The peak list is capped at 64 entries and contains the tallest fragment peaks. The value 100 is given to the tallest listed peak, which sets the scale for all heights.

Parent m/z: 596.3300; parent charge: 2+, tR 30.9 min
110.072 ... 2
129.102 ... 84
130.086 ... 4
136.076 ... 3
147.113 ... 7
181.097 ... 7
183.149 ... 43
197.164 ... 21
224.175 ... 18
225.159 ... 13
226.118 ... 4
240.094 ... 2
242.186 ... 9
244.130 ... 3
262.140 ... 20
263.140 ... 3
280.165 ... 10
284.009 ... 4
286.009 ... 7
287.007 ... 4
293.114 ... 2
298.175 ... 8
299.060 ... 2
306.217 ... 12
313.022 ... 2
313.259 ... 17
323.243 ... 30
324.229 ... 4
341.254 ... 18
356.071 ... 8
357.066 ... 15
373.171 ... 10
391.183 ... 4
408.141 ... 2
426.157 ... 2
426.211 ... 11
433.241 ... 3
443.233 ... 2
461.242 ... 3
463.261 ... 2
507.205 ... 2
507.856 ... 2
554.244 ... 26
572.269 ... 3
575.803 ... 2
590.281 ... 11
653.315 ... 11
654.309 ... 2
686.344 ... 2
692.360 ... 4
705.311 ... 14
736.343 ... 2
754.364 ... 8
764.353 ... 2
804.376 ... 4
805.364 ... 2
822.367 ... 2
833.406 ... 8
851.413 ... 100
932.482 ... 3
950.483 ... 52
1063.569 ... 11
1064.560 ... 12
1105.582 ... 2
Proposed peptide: KIVPTVYEDK, probability 90%
Modifications: none; Formula: C55H90N12O17; Monoisotopic mass: 1190.6547 Da; Mass error: -7.7 ppm; Intensity explained: 74%; Bonds covered: 9 of 9; Protein match: Endoplasmic reticulum-Golgi intermediate compartment protein 1 (ERGIC1, Q969X5); Measured neutral mass: 1190.645 Da; Order not fixed by the main ion series: none
Ion assignments: 129.102 = y1-18, 130.086 = y1-17, 136.076 = imm Y, 147.113 = y1, 224.175 = b2-18, 225.159 = b2-17, 242.186 = b2, 244.130 = y2-18, 262.140 = y2, 263.140 = internal VY, 280.165 = internal VPT-18, 293.114 = internal YE, 298.175 = internal VPT, 313.259 = a3, 323.243 = b3-18, 324.229 = b3-17, 341.254 = b3, 373.171 = y3-18, 391.183 = y3, 408.141 = internal YED, 426.211 = y7^2, 461.242 = internal PTVY, 507.205 = internal VYED, 554.244 = y4, 590.281 = internal PTVYE, 653.315 = y5, 705.311 = internal PTVYED, 736.343 = y6-18, 754.364 = y6, 833.406 = y7-18, 851.413 = y7, 950.483 = y8, 1063.569 = y9

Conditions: The sample was prepared from Homo sapiens. Peptide fragmentation: HCD.